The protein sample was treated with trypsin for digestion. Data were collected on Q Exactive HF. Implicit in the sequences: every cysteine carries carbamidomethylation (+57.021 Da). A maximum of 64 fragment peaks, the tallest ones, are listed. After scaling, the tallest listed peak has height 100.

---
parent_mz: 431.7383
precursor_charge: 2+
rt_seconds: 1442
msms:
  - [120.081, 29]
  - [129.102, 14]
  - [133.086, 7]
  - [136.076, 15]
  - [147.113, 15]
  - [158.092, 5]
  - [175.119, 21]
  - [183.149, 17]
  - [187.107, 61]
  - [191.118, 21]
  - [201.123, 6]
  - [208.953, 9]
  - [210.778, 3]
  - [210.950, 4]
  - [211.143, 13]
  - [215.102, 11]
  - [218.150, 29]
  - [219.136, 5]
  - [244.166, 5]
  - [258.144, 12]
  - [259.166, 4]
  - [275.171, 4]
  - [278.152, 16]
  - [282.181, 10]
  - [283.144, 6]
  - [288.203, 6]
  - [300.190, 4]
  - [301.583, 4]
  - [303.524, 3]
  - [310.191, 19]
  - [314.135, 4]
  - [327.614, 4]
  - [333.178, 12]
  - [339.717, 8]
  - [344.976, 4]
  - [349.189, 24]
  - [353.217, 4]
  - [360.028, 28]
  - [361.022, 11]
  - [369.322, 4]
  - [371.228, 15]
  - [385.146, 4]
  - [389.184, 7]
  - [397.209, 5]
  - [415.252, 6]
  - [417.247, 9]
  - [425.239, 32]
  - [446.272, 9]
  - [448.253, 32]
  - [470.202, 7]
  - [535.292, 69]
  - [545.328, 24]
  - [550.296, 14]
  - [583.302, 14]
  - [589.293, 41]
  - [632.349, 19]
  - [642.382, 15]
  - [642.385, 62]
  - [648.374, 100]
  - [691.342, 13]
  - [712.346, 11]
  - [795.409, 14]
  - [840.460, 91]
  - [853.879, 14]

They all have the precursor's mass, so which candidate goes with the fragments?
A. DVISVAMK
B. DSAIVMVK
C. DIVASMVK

A. The b and y ions that match come to 7 for A, 1 for B and 2 for C.

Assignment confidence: high, 99%
Peak labels: 648.374 [y6]; 535.292 [y5]; 187.107 [a2]; 448.253 [y4]; 349.189 [y3]; 278.152 [y2]; 371.228 [int. ISVA]; 147.113 [y1]; 129.102 [y1-H2O]; 258.144 [int. SVA]; 215.102 [b2]; 389.184 [int. SVAM]; 397.209 [b4-H2O]; 300.190 [a3]